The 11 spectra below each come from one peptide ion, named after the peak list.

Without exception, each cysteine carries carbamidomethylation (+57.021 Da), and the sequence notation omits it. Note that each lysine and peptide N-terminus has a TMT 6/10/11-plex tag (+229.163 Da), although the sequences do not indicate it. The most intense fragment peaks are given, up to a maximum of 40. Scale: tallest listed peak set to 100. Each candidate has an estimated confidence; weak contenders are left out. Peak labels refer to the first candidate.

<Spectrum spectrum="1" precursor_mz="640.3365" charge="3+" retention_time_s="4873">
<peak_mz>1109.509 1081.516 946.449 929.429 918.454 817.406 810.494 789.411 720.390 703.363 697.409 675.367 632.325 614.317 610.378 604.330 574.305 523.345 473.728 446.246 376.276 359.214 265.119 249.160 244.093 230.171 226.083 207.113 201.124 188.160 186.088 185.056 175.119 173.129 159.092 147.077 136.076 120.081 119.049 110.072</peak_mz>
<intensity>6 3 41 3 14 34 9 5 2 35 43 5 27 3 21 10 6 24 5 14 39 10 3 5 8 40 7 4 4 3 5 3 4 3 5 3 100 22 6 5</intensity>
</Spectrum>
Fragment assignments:
120.081,F immonium
136.076,Y immonium
159.092,W immonium
173.129,LS-CO internal
186.088,AN internal
201.124,LS internal
226.083,NE-H2O internal
230.171,tag ion
244.093,NE internal
359.214,b1
376.276,y1
446.246,b2
523.345,y2
604.330,a3
610.378,y3
614.317,b3-H2O
632.325,b3
675.367,a4
697.409,y4
703.363,b4
789.411,a5
810.494,y5
817.406,b5
918.454,a6
929.429,b6-NH3
946.449,b6
1081.516,a7
1109.509,b7
Proposed sequence: ESWANEYLSSFK [secure, 99%]
PTMs: only the fixed ones
Precursor neutral mass: 1917.988 Da
Residues whose order the peaks leave open: none

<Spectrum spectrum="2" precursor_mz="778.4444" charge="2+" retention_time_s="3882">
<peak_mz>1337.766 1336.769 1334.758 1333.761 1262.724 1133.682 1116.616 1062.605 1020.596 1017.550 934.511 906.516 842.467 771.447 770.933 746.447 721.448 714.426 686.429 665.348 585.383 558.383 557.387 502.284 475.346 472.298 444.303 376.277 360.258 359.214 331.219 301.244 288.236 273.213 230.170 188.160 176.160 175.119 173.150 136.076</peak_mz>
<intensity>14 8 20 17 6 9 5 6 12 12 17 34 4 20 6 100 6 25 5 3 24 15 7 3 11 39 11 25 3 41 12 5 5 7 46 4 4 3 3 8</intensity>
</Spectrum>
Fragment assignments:
136.076,Y immonium
230.170,tag ion
331.219,a1
359.214,b1
376.277,y1
444.303,a2
472.298,b2
475.346,y2
557.387,a3
558.383,y3-CH4SO
585.383,b3
686.429,a4
714.426,b4
721.448,y4-CH4SO
746.447,parent-CH4SO 2+
771.447,b5
842.467,y5
906.516,a6
934.511,b6
1017.550,b7-CH4SO
1020.596,y7-CH4SO
1116.616,b8-CH4SO
1133.682,y8-CH4SO
Proposed sequence: ELIEGYM[Oxidation]VK [secure, 99%]
PTMs: oxidation on M7
Precursor neutral mass: 1554.874 Da
Residues whose order the peaks leave open: none

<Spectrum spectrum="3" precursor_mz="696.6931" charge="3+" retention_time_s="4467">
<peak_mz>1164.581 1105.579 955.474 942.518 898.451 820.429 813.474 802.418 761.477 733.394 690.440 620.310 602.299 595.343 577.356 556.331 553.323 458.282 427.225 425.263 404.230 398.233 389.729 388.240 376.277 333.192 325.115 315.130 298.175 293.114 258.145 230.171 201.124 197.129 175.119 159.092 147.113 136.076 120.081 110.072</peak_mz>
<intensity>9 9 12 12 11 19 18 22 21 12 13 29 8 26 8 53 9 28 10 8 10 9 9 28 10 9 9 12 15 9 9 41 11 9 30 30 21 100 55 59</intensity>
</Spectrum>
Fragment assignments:
110.072,H immonium
120.081,F immonium
136.076,Y immonium
175.119,y1
201.124,SL internal
230.171,tag ion
293.114,YE internal
425.263,y3
553.323,y4
602.299,b4-H2O
620.310,b4
733.394,b5
802.418,b6-H2O
813.474,y6
820.429,b6
942.518,y7
1105.579,y8
Proposed sequence: SESSLSYYEFLQHIR [secure, 99%]
PTMs: only the fixed ones
Precursor neutral mass: 2087.057 Da
Residues whose order the peaks leave open: S1-S4, F10-L11, H13-I14

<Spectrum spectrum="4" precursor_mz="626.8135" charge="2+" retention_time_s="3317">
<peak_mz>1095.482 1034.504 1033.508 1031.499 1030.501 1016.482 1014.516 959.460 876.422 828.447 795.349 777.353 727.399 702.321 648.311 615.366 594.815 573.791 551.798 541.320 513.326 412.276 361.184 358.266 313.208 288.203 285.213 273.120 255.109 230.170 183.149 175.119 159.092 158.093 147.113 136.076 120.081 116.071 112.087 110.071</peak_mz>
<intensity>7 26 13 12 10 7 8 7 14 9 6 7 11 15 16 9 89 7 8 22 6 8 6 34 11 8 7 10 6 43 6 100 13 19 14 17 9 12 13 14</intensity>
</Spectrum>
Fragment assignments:
112.087,R-NH3 immonium
158.093,y1-NH3
159.092,W immonium
175.119,y1
230.170,tag ion
273.120,y2-NH3
361.184,y3
412.276,b2-CH4SO
541.320,b3-CH4SO
594.815,parent-CH4SO 2+
648.311,y5
727.399,b4-CH4SO
777.353,y6
828.447,b5-CH4SO
876.422,y7
1014.516,b7-CH4SO
Proposed sequence: M[Oxidation]VEWTADR [secure, 99%]
PTMs: oxidation on M1
Precursor neutral mass: 1251.612 Da
Residues whose order the peaks leave open: W4-T5, A6-D7

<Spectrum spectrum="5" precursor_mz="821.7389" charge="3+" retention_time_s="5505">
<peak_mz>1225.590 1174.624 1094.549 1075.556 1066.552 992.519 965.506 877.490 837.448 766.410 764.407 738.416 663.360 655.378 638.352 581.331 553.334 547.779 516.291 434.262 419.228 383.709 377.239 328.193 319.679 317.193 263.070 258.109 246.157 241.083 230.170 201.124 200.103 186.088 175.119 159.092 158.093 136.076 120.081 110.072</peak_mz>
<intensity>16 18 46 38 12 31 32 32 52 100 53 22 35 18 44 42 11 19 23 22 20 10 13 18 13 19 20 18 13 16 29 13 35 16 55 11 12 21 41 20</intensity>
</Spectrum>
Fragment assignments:
120.081,F immonium
158.093,y1-NH3
175.119,y1
186.088,GQ internal
200.103,QA internal
230.170,tag ion
246.157,y2
258.109,QE internal
263.070,M[Oxidation]D internal
317.193,y3
377.239,b1
434.262,b2
516.291,y5
553.334,a3
581.331,b3
638.352,b4
663.360,y6
738.416,a5
764.407,y7
766.410,b5
837.448,b6
877.490,y8
965.506,b7
992.519,y9
1066.552,a8
1075.556,y10-CH4SO
1094.549,b8
1174.624,y11-CH4SO
1225.590,b9
Proposed sequence: FGFGQAQEMVM[Oxidation]DLTFAQAAR [probable, 95%]
PTMs: oxidation on M11
Precursor neutral mass: 2462.195 Da
Residues whose order the peaks leave open: V10-M11, A16-Q17

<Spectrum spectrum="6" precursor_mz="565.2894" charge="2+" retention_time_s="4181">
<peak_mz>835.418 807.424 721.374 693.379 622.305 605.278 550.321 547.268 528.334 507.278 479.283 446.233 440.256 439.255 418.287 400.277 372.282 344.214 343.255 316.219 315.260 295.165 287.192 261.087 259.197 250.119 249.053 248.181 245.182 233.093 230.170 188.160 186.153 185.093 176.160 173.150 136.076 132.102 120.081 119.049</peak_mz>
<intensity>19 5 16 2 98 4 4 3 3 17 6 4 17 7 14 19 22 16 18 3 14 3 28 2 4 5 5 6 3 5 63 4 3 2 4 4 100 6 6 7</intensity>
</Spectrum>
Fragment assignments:
132.102,y1
136.076,Y immonium
230.170,tag ion
295.165,y2
316.219,a1
344.214,b1
479.283,a2
507.278,b2
605.278,b3-NH3
622.305,b3
693.379,a4
721.374,b4
807.424,a5
835.418,b5
Proposed sequence: NYDVNYL [secure, 99%]
PTMs: only the fixed ones
Precursor neutral mass: 1128.564 Da
Residues whose order the peaks leave open: none

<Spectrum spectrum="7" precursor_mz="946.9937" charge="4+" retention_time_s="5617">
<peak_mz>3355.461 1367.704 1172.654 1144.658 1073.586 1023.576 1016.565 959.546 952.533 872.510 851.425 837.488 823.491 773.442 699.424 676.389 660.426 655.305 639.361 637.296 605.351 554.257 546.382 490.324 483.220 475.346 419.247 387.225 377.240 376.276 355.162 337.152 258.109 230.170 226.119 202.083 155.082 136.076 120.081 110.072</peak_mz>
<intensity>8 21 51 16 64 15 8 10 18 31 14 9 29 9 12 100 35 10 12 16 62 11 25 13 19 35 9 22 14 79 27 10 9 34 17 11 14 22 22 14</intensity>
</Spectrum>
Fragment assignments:
120.081,F immonium
136.076,Y immonium
155.082,PG internal
202.083,SGG internal
226.119,PGA internal
230.170,tag ion
258.109,EQ internal
355.162,PGAE internal
376.276,y1
377.240,b1
387.225,ATLT internal
475.346,y2
483.220,PGAEQ internal
490.324,b2
546.382,y3
554.257,PGAEQA internal
605.351,b3
660.426,y4
676.389,b4
773.442,b5
823.491,y5
872.510,b6
952.533,y6
959.546,b7
1016.565,b8
1023.576,y7
1073.586,b9
1144.658,a10
1172.654,b10
1367.704,y11
Proposed sequence: FIDAPVSGGVPGAEQATLTFMVGGTEAEYNAVK [secure, 99%]
PTMs: only the fixed ones
Precursor neutral mass: 3783.946 Da
Residues whose order the peaks leave open: P11-V22, G23-E26

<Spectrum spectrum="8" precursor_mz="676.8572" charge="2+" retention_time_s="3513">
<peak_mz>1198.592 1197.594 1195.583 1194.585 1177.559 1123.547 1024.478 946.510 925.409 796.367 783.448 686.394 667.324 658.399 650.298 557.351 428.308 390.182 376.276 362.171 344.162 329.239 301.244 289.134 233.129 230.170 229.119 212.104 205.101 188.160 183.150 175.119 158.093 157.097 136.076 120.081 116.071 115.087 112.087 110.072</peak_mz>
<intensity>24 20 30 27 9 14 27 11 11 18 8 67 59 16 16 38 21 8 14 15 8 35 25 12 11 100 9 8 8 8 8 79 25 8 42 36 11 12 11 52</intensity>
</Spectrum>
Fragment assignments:
112.087,R-NH3 immonium
136.076,Y immonium
158.093,y1-NH3
175.119,y1
229.119,VE internal
230.170,tag ion
289.134,y2-NH3
301.244,a1
329.239,b1
344.162,PYT-H2O internal
362.171,PYT internal
390.182,y3-NH3
428.308,b2
557.351,b3
650.298,y5-NH3
658.399,a4
667.324,y5
686.394,b4
783.448,b5
796.367,y6
925.409,y7
946.510,b6
1024.478,y8
Proposed sequence: VVEEPYTMR [secure, 99%]
PTMs: only the fixed ones
Precursor neutral mass: 1351.700 Da
Residues whose order the peaks leave open: T7-M8

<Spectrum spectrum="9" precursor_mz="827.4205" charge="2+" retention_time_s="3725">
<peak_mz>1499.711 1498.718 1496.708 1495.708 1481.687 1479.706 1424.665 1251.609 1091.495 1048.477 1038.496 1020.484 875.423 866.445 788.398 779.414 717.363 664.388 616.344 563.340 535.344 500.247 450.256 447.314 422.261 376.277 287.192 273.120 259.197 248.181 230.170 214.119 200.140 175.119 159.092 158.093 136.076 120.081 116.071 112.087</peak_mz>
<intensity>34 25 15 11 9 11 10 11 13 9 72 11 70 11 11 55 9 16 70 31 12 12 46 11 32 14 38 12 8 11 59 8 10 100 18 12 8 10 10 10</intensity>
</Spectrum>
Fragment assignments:
112.087,R-NH3 immonium
136.076,Y immonium
158.093,y1-NH3
175.119,y1
214.119,VN internal
230.170,tag ion
259.197,a1
273.120,y2-NH3
287.192,b1
422.261,a2
450.256,b2
500.247,y4-NH3
535.344,a3
563.340,b3
616.344,y5
664.388,b4
779.414,b5
788.398,y7
866.445,b6
875.423,y8
1020.484,b8-H2O
1038.496,b8
1091.495,y10
1251.609,b10
1479.706,b12
Proposed sequence: GYLTDSGDVNLDR [secure, 99%]
PTMs: only the fixed ones
Precursor neutral mass: 1652.826 Da
Residues whose order the peaks leave open: G7-D8, V9-N10, L11-D12

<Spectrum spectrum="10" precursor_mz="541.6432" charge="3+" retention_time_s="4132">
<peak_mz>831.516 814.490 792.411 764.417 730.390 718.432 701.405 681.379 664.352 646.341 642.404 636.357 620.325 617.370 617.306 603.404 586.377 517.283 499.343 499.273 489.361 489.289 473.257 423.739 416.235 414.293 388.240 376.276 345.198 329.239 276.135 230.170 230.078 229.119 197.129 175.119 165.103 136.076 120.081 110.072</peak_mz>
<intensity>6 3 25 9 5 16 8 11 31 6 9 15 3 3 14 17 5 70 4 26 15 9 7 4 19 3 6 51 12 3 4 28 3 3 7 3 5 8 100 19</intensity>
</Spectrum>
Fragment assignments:
120.081,F immonium
229.119,LD internal
230.078,DN internal
230.170,tag ion
276.135,FQ internal
345.198,b1
376.276,y1
388.240,a2
416.235,b2
489.289,a3
489.361,y2
499.273,b3-H2O
517.283,b3
586.377,y3-NH3
603.404,y3
636.357,a4
646.341,b4-H2O
664.352,b4
701.405,y4-NH3
718.432,y4
764.417,a5
792.411,b5
814.490,y5-NH3
831.516,y5
Proposed sequence: DATFQLDNLK [secure, 99%]
PTMs: only the fixed ones
Precursor neutral mass: 1621.908 Da
Residues whose order the peaks leave open: none

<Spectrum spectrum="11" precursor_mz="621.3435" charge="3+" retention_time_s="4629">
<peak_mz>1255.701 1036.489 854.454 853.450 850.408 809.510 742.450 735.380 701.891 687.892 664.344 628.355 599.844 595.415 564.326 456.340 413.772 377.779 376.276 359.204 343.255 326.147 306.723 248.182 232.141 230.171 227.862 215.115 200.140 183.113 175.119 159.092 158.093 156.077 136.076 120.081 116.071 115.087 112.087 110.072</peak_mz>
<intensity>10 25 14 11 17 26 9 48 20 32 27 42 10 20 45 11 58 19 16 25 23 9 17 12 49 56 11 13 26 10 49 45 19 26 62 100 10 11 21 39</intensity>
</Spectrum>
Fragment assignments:
112.087,R-NH3 immonium
120.081,F immonium
158.093,y1-NH3
159.092,W immonium
175.119,y1
215.115,y2-NH3
230.171,tag ion
232.141,y2
306.723,b3 2+
343.255,b1
413.772,b5 2+
456.340,b2
564.326,b7 2+
595.415,b3-NH3
599.844,b8 2+
628.355,b9 2+
664.344,y6
701.891,b10 2+
735.380,y7
809.510,b5-NH3
850.408,y8
1036.489,y9
1255.701,b9
Proposed sequence: LIRVDWDAGFVEGR [secure, 99%]
PTMs: only the fixed ones
Precursor neutral mass: 1861.009 Da
Residues whose order the peaks leave open: V4-D5, V11-E12

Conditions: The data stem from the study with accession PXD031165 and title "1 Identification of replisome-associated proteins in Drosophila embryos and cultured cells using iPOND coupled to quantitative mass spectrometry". Sample origin: Drosophila melanogaster. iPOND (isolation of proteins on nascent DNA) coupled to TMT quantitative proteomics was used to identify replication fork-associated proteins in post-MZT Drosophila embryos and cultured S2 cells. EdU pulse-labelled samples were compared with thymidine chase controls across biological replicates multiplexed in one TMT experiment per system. Experimental condition: extract: iPOND streptavidin pull-down of EdU-labelled nascent chromatin; multiplexed conditions: EdU pulse and thymidine chase replicates. Protease used: trypsin. How were the ions fragmented? By HCD.